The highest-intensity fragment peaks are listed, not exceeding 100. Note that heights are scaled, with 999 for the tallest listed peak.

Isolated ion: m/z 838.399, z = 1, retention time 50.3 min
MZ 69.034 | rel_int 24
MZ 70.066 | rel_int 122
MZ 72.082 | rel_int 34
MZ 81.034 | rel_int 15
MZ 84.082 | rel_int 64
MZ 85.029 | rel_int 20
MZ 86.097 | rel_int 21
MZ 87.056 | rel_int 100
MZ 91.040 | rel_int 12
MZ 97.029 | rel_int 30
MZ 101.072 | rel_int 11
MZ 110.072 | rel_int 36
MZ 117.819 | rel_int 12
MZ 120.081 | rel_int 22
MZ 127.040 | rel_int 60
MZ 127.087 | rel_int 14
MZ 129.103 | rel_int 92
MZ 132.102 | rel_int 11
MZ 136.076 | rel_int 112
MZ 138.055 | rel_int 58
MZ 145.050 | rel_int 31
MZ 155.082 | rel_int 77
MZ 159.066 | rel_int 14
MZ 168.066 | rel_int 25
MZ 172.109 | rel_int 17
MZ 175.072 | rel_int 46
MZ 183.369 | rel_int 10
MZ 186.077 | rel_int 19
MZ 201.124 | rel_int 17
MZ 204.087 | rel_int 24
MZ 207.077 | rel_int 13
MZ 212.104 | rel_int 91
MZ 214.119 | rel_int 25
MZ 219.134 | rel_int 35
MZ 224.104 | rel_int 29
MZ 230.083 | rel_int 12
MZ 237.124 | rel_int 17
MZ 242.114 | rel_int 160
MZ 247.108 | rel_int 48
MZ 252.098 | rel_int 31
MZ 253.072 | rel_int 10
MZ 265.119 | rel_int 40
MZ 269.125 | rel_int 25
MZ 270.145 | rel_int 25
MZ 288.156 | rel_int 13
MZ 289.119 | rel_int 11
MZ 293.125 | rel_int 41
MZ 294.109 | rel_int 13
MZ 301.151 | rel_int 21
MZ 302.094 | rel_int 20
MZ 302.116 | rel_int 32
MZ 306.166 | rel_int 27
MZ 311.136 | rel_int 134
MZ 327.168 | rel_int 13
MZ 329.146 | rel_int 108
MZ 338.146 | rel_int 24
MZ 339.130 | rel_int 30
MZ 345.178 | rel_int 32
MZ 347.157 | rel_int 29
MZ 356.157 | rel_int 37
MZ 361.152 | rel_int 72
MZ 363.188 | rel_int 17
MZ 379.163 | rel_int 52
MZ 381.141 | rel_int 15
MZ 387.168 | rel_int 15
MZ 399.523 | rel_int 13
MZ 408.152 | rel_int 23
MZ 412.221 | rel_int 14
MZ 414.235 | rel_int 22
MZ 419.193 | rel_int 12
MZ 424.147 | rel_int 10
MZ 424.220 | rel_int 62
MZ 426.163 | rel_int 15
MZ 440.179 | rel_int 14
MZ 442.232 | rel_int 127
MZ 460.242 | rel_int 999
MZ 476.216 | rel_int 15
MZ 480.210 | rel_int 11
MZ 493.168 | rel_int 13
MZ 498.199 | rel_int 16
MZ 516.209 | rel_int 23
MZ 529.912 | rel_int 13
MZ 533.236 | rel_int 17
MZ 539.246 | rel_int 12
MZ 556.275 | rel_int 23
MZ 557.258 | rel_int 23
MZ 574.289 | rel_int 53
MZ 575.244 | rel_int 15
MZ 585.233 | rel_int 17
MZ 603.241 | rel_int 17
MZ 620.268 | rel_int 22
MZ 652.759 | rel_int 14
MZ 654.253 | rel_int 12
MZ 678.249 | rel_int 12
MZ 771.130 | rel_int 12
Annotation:
460.242: y5
242.114: internal-PGS
442.232: y5-H2O
70.066: immonium P
136.076: immonium Y
329.146: internal-PGSS
87.056: immonium N
212.104: internal-NP
155.082: internal-PG
574.289: y6
379.163: b3
175.072: internal-SS
265.119: b2
356.157: internal-NPGS
219.134: y2
345.178: y4-H2O
224.104: internal-PGS-H2O
306.166: y3
269.125: internal-NPG
557.258: y6-NH3
516.209: b5-NH3
556.275: y6-H2O
620.268: b6
86.097: immonium L/I
237.124: a2
201.124: y2-H2O
363.188: y4
603.241: b6-NH3
533.236: b5
476.216: b4
127.087: internal-PG-CO
288.156: y3-H2O
132.102: y1
Top hit: YTNPGSSL [confident]
Mods: none; Chemical formula: C36H55N9O14; Monoisotopic mass: 837.3868 Da; Cleavages seen: 6 of 7; Species: Homo sapiens

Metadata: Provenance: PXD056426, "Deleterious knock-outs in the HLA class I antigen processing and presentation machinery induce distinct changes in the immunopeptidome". Species sampled: Homo sapiens. Sample conditions: strain: HAP1; material: cultured cells; extract: HLA class I immunopeptides (W6/32 immunoprecipitation). No digest: the peptides were measured without adding a protease. Tandem mass spectra were obtained on Q Exactive HF by means of HCD fragmentation.